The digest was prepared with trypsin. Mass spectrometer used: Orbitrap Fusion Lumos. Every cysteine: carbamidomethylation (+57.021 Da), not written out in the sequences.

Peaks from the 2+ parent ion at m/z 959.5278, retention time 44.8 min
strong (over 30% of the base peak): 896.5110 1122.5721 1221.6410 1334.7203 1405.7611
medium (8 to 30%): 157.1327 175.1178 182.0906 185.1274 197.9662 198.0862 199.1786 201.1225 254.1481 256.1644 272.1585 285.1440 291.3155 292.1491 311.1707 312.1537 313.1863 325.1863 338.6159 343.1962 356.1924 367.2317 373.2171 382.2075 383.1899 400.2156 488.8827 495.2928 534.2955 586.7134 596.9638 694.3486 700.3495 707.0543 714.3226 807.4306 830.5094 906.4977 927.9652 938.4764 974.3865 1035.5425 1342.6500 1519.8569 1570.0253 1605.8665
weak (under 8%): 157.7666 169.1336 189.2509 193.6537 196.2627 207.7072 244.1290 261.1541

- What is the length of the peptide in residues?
  Number of residues: 18.

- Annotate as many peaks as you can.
  175.1178 (y1 +R); 373.2171 (y3 +PT); 694.3486 (y6 +YGT); 807.4306 (y7 +I); 906.4977 (y8 +V); 1035.5425 (y9 +E); 1122.5721 (y10 +S); 1221.6410 (y11 +V); 1334.7203 (y12 +L); 1405.7611 (y13 +A); 1605.8665 (y15 +SL); 185.1274 (b2 +AL); 313.1863 (b3 +Q); 400.2156 (b4 +S); 356.1924 (y3-NH3); 382.2075 (b4-H2O); 383.1899 (b4-NH3); 495.2928 (b5-H2O); 157.1327 (a2); 201.1225 (internal SL); 254.1481 (internal SLA-H2O); 272.1585 (internal SLA)

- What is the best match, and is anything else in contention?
  #1 ALQSLALVSEVIYGTPTR 99%